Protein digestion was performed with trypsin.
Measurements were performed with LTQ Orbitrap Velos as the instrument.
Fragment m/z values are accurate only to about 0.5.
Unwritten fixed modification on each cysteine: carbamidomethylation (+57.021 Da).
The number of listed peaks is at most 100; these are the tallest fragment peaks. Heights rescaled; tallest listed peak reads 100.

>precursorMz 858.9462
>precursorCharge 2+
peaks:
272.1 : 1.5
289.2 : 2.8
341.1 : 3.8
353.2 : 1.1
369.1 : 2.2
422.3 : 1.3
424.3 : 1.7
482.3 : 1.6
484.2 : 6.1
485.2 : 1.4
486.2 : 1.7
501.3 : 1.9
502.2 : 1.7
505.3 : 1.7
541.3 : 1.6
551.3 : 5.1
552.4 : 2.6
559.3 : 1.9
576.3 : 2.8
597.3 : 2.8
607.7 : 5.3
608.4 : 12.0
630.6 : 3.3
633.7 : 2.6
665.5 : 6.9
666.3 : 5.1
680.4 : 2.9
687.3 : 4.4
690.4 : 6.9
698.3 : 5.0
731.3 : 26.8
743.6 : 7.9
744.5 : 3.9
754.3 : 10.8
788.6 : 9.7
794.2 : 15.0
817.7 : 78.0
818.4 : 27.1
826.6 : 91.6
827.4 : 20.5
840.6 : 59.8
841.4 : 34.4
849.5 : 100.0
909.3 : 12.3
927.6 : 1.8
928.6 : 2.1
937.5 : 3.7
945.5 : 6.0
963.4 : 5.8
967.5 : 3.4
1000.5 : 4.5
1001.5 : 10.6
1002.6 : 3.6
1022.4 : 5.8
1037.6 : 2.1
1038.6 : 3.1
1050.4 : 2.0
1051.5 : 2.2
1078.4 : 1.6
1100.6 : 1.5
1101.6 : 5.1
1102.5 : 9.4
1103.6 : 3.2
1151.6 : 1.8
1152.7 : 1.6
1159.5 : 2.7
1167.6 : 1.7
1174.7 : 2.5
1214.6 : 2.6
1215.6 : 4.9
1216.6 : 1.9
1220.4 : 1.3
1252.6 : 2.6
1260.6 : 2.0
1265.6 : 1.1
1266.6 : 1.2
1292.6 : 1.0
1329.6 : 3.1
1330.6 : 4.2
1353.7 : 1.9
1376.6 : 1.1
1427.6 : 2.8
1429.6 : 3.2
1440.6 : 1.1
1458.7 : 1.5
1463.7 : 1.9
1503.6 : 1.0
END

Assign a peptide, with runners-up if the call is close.
ETGVDLTK[+4.0251]DNM[+15.9949]ALQR[+6.0201], 0.99

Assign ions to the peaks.
mz,ion
754.3,y6
1001.5,y8
1102.5,y9
1215.6,y10
608.4,y10^2+
1330.6,y11
1429.6,y12
794.2,y14^2+
963.4,b9
369.1,b4-18
484.2,b5-18
597.3,b6-18
698.3,b7-18
945.5,b9-18
849.5,p-18^2+
485.2,b5-18 13C
1002.6,y8 13C
1103.6,y9 13C
1216.6,y10 13C

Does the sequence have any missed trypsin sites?
There are none.